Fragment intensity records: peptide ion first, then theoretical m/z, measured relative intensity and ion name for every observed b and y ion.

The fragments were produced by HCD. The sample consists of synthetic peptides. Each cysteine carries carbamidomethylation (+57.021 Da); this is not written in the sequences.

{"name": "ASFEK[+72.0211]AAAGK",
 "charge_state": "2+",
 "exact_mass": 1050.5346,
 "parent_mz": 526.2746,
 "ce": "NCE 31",
 "mzs": [147.113,159.076,204.134,209.126,275.171,306.145,309.184,346.208,373.706,417.246,424.711,435.187,447.240,490.756,617.362,635.304,746.404,777.378,893.473,980.505],
 "intensities": [523,248,340,31,276,18,68,276,39,415,212,75,371,106,999,7,583,46,347,50],
 "assignment": ["y1","b2","y2","y5²⁺","y3","b3","y6²⁺","y4","y7²⁺","y5","b8²⁺","b4","y8²⁺","y9²⁺","y6","b5","y7","b7","y8","y9"]}

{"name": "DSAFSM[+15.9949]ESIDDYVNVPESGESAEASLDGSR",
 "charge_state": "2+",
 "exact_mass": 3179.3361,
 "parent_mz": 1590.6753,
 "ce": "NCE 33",
 "mzs": [175.119,319.172,705.353,1394.603,1491.656],
 "intensities": [156,752,260,175,999],
 "assignment": ["y1","y3","y7","y14","y15"]}

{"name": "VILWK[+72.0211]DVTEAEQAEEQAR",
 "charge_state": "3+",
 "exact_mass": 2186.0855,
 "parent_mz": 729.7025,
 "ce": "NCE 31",
 "mzs": [175.119,213.160,246.156,316.654,326.244,374.215,414.237,416.201,480.723,503.257,512.323,514.295,632.300,703.337,712.439,778.404,827.466,831.396,926.535,960.438,1027.582,1031.475,1156.625,1160.518,1227.662,1261.566,1356.705,1360.634,1475.661],
 "intensities": [367,445,143,11,145,310,28,39,36,439,52,82,453,999,103,18,87,392,83,210,73,245,81,9,42,4,11,62,36],
 "assignment": ["y1","b2","y2","y5²⁺","b3","y3","b6²⁺","y7²⁺","y8²⁺","y4","b4","b8²⁺","y5","y6","b5","b13²⁺","b6","y7","b7","y8","b8","y9","b9","y10","b10","y11","b11","y12","y13"]}

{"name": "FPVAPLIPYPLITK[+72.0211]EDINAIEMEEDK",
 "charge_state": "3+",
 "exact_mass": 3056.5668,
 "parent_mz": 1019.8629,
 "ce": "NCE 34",
 "mzs": [147.113,245.128,262.140,344.197,391.182,415.234,512.287,520.225,625.371,651.265,738.455,780.308,835.508,893.392,964.429,998.571,1078.472,1095.624,1191.556,1208.708,1306.583,1321.792,1422.839,1435.626,1635.742,1736.789],
 "intensities": [170,170,299,143,181,373,60,290,266,493,999,573,32,260,272,792,388,33,140,177,228,88,43,268,94,81],
 "assignment": ["y1","b2","y2","b3","y3","b4","b5","y4","b6","y5","b7","y6","b8","y7","y8","b9","y9","b10","y10","b11","y11","b12","b13","y12","y13","y14"]}

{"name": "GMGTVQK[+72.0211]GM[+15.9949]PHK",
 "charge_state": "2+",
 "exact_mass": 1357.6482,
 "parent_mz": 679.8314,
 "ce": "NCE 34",
 "mzs": [147.113,189.069,246.091,284.172,347.138,381.224,446.207,457.232,506.766,528.260,557.290,585.281,585.800,785.397,913.456,1012.524,1113.572,1170.594],
 "intensities": [202,396,214,145,275,999,91,117,124,71,47,788,132,684,497,468,83,281],
 "assignment": ["y1","b2","b3","y2","b4","y3","b5","y7²⁺","y8²⁺","y4","y9²⁺","y5","y10²⁺","y6","y7","y8","y9","y10"]}

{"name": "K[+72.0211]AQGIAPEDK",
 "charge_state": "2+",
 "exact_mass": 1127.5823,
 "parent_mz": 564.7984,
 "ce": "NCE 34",
 "mzs": [147.113,262.140,272.160,391.182,400.219,434.232,457.241,488.235,559.272,570.325,641.362,672.356,729.378,857.436,867.457,928.473],
 "intensities": [172,262,336,39,403,33,84,999,495,321,19,66,455,273,52,258],
 "assignment": ["y1","y2","b2","y3","b3","b8²⁺","b4","y4","y5","b5","b6","y6","y7","y8","b8","y9"]}